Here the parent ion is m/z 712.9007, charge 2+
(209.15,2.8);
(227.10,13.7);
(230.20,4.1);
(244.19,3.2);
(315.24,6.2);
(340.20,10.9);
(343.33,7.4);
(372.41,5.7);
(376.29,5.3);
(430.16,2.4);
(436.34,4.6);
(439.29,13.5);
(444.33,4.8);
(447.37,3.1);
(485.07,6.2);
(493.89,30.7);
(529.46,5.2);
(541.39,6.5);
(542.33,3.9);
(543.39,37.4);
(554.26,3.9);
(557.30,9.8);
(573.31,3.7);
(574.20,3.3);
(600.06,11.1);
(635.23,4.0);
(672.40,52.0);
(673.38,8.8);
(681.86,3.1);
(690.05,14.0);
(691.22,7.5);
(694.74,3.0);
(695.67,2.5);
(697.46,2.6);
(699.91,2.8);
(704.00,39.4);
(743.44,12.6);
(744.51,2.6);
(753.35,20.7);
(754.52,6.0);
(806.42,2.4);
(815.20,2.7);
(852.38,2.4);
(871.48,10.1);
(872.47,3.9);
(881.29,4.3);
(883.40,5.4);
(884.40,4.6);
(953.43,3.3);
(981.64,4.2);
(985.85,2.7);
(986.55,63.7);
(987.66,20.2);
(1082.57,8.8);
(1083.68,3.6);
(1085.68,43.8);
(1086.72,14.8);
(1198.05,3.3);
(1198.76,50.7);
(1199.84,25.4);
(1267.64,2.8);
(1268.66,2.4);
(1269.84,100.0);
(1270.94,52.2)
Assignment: [TMT6plex]-ITLDAQDVLAH
Reliability: 0.99
Modified residues: a TMT 6/10/11-plex tag on the N-terminus
Calculated monoisotopic mass: 1423.7874 Da
Mass error: -0.4 ppm
Explained intensity: 75%
Bond coverage: 10 of 10
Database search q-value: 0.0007
Taxon: Homo sapiens
Measured neutral mass: 1423.787 Da
Peptide ends: one end was not made by the enzyme
Ions assigned: 227.10 = y(2) | 340.20 = y(3) | 439.29 = y(4) | 554.26 = y(5) | 753.35 = y(7) | 981.64 = y(9) | 1082.57 = y(10) | 343.33 = b(1) | 444.33 = b(2) | 557.30 = b(3) | 672.40 = b(4) | 743.44 = b(5) | 871.48 = b(6) | 986.55 = b(7) | 1085.68 = b(8) | 1198.76 = b(9) | 1269.84 = b(10) | 209.15 = y(2)-H2O | 315.24 = a(1) | 529.46 = a(3) | 704.00 = parent-H2O 2+ | 673.38 = b(4) 13C | 744.51 = b(5) 13C | 754.52 = y(7) 13C | 872.47 = b(6) 13C | 987.66 = b(7) 13C | 1083.68 = y(10) 13C | 1086.72 = b(8) 13C | 1199.84 = b(9) 13C | 1270.94 = b(10) 13C

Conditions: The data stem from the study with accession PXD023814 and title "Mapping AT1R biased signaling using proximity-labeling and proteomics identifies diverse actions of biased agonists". The sample comes from Homo sapiens. Conditions of this sample: material: cells (streptavidin-enriched proximity-labeled proteins); genotype: doxycycline-inducible AT1R-APEX overexpression; extract: biotin-streptavidin enrichment; method: TMT multiplexed labeling, Orbitrap. Protease used: trypsin. The technique used to fragment the peptides was CID. Fragment m/z values are accurate only to about 0.5.